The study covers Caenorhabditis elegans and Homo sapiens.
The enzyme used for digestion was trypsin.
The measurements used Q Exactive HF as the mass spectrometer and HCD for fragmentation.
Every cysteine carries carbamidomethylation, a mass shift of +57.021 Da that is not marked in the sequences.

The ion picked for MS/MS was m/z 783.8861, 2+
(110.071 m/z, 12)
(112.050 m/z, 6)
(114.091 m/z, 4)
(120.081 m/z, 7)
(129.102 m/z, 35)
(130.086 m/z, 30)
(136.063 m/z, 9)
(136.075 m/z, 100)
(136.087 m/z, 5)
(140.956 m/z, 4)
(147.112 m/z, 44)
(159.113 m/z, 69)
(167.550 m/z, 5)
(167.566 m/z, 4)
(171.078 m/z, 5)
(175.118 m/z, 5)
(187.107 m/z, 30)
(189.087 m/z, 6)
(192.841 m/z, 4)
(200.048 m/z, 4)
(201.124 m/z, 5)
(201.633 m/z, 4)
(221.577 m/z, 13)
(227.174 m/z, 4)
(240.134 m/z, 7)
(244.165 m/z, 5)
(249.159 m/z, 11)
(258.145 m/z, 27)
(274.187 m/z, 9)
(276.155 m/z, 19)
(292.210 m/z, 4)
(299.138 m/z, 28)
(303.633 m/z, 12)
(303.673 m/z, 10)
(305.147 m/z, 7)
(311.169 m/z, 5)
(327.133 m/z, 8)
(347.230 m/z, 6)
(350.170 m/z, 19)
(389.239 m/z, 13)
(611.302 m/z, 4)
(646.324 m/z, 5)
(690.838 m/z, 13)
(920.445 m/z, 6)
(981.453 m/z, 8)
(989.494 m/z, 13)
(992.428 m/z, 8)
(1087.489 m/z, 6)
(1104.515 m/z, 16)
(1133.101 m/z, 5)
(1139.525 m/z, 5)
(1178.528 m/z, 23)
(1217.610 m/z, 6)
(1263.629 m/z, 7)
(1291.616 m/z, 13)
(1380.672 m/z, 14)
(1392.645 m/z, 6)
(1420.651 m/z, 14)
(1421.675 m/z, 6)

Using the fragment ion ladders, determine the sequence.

A precursor at m/z 783.8861 with charge 2+ means a neutral mass of 1565.758 Da.

y ions: C-terminus first, starting mass water plus a proton (19.018):
y1 147.112: +128.094 = K
y2 276.155: +129.043 = E
y3 389.239: +113.084 = L/I
y ion 989.494: +600.255 = an unassigned stretch
y ion 1104.515: +115.021 = D
y ion 1380.672: +276.157 = perhaps L/I + Y (order unknown)
Gap from the last y ion to MH+: 186.09 = perhaps W, or S + V (order unknown)

b series, N-terminal residue first, counted from a proton (1.007):
b2 187.107: +186.100 = perhaps S + V (order unknown)
b3 350.170: +163.063 = Y
b ion 920.445: +570.275 = an unassigned stretch
b ion 1178.528: +258.083 = perhaps E + E
b ion 1291.616: +113.088 = L/I
b ion 1420.651: +129.035 = E
Final b -> MH+ less water: 128.10 = K

b 350.170 plus y 1104.515 differs from the neutral mass plus two protons by 113.09 = L/I
b 920.445 plus y 989.494 differs from the neutral mass plus two protons by 342.17 = perhaps R + W (order unknown)

That gives [186.100 Da]YLD[342.17 Da][258.083 Da]LEK; these steps do not settle the rest. Each L may be isoleucine.

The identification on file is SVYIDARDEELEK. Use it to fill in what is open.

- SV: calculated 186.100, observed 186.100
- ARD: calculated 342.165, observed 342.17
- EE: calculated 258.085, observed 258.083
Its calculated mass is 1565.757 Da, and the precursor gives 1565.758.

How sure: 0.99
Labelled peaks:
ion	m/z
y1	147.112
y2	276.155
y3	389.239
y8	989.494
y9	1104.515
y11	1380.672
y11++	690.838
b2	187.107
b3	350.170
b8	920.445
b10	1178.528
b11	1291.616
b12	1420.651
y1-H2O	129.102
y1-NH3	130.086
y2-H2O	258.145
y9-NH3	1087.489
a2	159.113
immonium Y	136.075